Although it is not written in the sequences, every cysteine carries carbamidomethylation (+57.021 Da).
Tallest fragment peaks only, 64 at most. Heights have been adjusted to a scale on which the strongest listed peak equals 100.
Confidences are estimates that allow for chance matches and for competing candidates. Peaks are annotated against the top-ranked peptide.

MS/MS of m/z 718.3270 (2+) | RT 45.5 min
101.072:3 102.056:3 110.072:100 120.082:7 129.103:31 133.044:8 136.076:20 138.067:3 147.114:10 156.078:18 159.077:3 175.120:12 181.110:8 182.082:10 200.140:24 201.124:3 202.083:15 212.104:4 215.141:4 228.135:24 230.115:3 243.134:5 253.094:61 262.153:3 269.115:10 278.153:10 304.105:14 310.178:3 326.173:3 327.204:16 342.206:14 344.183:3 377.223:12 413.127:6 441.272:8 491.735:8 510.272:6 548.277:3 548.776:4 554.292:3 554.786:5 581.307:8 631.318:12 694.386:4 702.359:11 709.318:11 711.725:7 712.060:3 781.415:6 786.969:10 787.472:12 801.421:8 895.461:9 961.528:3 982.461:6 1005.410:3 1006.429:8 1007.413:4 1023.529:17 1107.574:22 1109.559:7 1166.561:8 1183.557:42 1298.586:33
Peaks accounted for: y1 +R at 175.120, y2 +S at 262.153, y4 +TF at 510.272, y5 +A at 581.307, y6 +L at 694.386, y7 +S at 781.415, y8 +N at 895.461, y10 +GA at 1023.529, y11 +C at 1183.557, y12 +D at 1298.586, b2 +HD at 253.094, b3 +C at 413.127, prec-H2O^2+ at 709.318, internal-SL at 201.124, internal-NS at 202.083, immonium H at 110.072, immonium F at 120.082, immonium C(cam) at 133.044
Assignment: HDCGANSLATFSR (secure)
PTMs: only the fixed ones; Formula: C58H90N20O21S; Mass error: +5.9 ppm; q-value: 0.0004; Species: Nematostella vectensis; Neutral mass: 1434.639 Da; Peptide ends: one end was not made by the enzyme

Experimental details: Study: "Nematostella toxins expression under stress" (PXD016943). Source organism: Nematostella vectensis. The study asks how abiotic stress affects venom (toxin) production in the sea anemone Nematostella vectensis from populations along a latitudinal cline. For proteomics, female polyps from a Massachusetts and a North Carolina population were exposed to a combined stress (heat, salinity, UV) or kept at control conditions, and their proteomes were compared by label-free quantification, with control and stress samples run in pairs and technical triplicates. Sample details: material: whole polyps (3 females pooled); strain: North Carolina population; treatment: control (20 °C, normal conditions). The proteins underwent trypsin digestion. Spectra were acquired by HCD fragmentation; the instrument was Q Exactive.